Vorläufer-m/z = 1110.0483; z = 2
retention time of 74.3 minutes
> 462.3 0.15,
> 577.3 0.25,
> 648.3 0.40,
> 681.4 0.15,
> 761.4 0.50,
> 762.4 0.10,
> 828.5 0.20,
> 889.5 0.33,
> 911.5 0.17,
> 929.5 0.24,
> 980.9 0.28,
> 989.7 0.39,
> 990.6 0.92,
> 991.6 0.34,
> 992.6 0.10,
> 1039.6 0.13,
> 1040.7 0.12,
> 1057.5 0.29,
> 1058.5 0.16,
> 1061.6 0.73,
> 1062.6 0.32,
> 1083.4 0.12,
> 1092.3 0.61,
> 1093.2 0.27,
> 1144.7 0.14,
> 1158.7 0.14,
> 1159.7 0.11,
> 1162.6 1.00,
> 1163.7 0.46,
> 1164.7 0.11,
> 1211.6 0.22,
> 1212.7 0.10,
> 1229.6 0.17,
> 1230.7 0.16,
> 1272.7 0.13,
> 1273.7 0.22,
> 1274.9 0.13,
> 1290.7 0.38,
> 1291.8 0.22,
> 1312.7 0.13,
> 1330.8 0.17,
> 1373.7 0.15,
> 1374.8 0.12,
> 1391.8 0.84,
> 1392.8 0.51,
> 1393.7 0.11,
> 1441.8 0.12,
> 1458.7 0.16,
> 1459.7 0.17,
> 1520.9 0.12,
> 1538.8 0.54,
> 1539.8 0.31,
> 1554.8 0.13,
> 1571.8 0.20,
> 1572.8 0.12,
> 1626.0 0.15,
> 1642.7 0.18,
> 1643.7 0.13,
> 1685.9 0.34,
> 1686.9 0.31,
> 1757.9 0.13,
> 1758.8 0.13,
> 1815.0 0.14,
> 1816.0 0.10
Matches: {"LQYEFFTQTATQLADSVEK": "99%"}
Matched intensity: 87%; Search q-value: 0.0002
Annotated peaks:
462.3	y(4)
577.3	y(5)
648.3	y(6)
761.4	y(7)
889.5	y(8)
990.6	y(9)
1061.6	y(10)
1162.6	y(11)
1290.7	y(12)
1391.8	y(13)
1538.8	y(14)
1685.9	y(15)
1815.0	y(16)
989.7	y(17)++
681.4	b(5)
828.5	b(6)
929.5	b(7)
1057.5	b(8)
1158.7	b(9)
1229.6	b(10)
1330.8	b(11)
1458.7	b(12)
1571.8	b(13)
1642.7	b(14)
1757.9	b(15)
1144.7	y(11)-H2O
1272.7	y(12)-H2O
1273.7	y(12)-NH3
1373.7	y(13)-H2O
911.5	b(7)-H2O
1039.6	b(8)-H2O
1211.6	b(10)-H2O
1312.7	b(11)-H2O
1554.8	b(13)-NH3
762.4	y(7) iso1
991.6	y(9) iso1
1058.5	b(8) iso1
1062.6	y(10) iso1
1159.7	b(9) iso1
1163.7	y(11) iso1
1212.7	b(10)-H2O iso1
1230.7	b(10) iso1
1274.9	y(12)-NH3 iso1
1291.8	y(12) iso1
1374.8	y(13)-H2O iso1
1392.8	y(13) iso1
1459.7	b(12) iso1
1539.8	y(14) iso1
1572.8	b(13) iso1
1643.7	b(14) iso1
1686.9	y(15) iso1
1758.8	b(15) iso1
1816.0	y(16) iso1

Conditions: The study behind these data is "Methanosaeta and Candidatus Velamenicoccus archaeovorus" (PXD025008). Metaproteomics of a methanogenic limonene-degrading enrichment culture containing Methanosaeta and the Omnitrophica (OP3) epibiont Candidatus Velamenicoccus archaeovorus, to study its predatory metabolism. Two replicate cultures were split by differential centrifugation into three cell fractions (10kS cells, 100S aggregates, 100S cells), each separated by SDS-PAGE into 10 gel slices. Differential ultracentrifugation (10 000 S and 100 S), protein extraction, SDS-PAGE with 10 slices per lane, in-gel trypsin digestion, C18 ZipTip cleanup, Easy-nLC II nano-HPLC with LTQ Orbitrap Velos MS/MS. enzyme=trypsin. Spectra from LTQ Orbitrap Velos, fragmentation method CID. Fragments were measured at unit resolution, so match them within 0.5 m/z.